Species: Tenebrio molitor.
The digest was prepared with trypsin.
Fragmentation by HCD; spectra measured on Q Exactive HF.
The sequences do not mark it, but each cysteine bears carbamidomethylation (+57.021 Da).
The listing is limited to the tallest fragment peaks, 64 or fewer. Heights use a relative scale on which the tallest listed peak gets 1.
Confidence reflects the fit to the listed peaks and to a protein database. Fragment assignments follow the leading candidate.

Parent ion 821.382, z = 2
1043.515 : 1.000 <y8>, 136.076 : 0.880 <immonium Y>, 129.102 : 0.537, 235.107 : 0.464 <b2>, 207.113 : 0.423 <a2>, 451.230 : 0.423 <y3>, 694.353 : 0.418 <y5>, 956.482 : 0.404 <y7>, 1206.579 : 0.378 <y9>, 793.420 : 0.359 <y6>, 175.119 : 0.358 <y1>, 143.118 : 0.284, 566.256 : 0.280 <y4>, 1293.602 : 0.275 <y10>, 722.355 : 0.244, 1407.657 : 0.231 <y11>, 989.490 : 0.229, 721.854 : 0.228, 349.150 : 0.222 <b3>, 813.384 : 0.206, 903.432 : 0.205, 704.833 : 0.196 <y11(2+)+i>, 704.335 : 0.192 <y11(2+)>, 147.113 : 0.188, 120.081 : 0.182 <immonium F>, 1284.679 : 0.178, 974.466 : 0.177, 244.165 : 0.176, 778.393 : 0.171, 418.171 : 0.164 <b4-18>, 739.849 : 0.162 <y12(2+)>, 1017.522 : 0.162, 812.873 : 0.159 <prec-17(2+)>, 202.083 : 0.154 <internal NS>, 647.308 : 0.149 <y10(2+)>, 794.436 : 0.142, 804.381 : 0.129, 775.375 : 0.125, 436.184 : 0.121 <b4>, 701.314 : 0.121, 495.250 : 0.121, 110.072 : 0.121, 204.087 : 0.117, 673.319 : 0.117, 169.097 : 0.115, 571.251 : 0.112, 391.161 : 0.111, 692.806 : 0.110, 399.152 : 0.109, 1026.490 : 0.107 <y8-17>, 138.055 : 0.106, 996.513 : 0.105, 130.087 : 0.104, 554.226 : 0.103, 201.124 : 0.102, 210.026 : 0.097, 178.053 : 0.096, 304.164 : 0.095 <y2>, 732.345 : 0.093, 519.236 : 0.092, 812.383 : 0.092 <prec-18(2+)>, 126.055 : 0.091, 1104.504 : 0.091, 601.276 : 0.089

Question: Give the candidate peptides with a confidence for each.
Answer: YANSYSYVKDFER (confidence 0.99)

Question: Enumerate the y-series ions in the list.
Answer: y1, y2, y3, y4, y5, y6, y7, y8, y9, y10, y11 and y12.

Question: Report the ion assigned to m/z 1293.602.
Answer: m/z 1293.602 corresponds to y10, i.e. the last 10 residues (SYSYVKDFER), charge 1+.

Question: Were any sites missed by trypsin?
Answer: The number of missed sites is 1: after K9.